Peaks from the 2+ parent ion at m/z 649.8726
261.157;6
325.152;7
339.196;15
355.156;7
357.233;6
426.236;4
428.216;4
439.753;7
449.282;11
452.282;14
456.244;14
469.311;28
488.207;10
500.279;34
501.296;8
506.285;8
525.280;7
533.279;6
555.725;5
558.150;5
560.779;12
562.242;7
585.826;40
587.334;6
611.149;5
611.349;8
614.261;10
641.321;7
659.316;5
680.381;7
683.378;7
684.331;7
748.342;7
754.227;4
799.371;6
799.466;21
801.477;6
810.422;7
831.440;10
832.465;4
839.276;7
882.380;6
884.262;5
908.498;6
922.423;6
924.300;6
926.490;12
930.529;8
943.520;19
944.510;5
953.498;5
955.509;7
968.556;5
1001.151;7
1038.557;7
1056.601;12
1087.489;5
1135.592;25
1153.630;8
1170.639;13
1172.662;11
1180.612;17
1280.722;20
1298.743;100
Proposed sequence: KNILDSKPAANK (0.99)
Mods: none | Share of listed intensity explained: 53% | Backbone bonds with an ion: 6 of 11 | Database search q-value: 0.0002 | From protein: Coronin-1C (Coro1c, Q9WUM4) | Location: 407-418 | Measured neutral mass: 1297.731 Da | Order not shown by the fragments: D5-K7, P8-A10, N11-K12
Fragment ions: 1298.743 [prec], 585.826 [y11++], 500.279 [y5], 469.311 [b4], 1135.592 [b11-NH3], 799.466 [b7], 943.520 [y9], 339.196 [b3-NH3], 452.282 [b4-NH3], 456.244 [int(NILD)], 1170.639 [y11], 926.490 [y9-NH3], 1056.601 [y10], 1153.630 [y11-NH3], 611.349 [y6-NH3], 439.753 [b8-H2O++], 261.157 [y2], 428.216 [int(DSKP)]

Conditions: Species sampled: Mus musculus. Sample details: material: sperm from caudal epididymis; time: 8 weeks old; multiplexed genotypes: Tmem232 knockout and wild type. For digestion, trypsin was used. Analysis was carried out on timsTOF Pro. The software merged each recognised isotope cluster into one peak at charge 1.